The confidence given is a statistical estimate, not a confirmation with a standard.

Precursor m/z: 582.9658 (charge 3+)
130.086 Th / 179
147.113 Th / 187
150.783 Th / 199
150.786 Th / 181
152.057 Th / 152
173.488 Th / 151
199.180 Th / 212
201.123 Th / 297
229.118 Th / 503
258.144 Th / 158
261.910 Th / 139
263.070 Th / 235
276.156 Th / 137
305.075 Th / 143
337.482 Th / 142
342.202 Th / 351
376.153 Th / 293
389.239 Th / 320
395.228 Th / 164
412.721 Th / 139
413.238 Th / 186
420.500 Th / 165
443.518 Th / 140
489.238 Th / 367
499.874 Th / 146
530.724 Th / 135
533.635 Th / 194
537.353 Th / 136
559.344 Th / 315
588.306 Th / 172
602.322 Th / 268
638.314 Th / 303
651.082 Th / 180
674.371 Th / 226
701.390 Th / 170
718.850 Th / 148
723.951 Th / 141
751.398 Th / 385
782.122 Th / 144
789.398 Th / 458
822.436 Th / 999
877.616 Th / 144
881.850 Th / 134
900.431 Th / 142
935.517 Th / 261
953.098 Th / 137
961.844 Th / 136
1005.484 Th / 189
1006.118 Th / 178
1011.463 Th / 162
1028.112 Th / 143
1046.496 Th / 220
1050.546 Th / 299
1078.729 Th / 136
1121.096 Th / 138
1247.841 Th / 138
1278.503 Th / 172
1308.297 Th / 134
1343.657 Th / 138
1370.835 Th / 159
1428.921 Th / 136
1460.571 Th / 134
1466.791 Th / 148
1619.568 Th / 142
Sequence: LIDM(+15.99)IVEQDDAVLEK
Estimated confidence: 98%
Modified residues: oxidation on M4 | Precursor mass error: -0.1 ppm | Share of listed intensity explained: 30% | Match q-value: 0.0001 | From protein: Elongation factor G, chloroplastic (CHLRE_02g076250v5, A0A2K3E076) | Organism: Chlamydomonas reinhardtii | Neutral mass: 1745.876 Da | Residues whose order the peaks leave open: L1-D3, E7-Q8, A11-V12
Peak assignments:
| m/z | ion |
|---|---|
| 130.09 | y1-17 |
| 147.11 | y1 |
| 199.18 | a2 |
| 258.14 | y2-18 |
| 276.16 | y2 |
| 342.20 | b3 |
| 376.15 | int IDM(+15.99) |
| 389.24 | y3 |
| 489.24 | b4 |
| 559.34 | y5 |
| 602.32 | b5 |
| 674.37 | y6 |
| 701.39 | b6 |
| 789.40 | y7 |
| 900.43 | y8-17 |
| 1046.50 | y9 |
Further peaks fit a co-eluting peptide: LDIALDQTFK, charge 2, m/z 582.32; its peaks: b2 229.12, y3 395.23, b4 413.24, y5 638.31, y6 751.40, y7 822.44, y8 935.52, y9 1050.55

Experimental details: In terms of species, the sample is from Chlamydomonas reinhardtii. Proteins were digested with trypsin. Recorded on Orbitrap Fusion.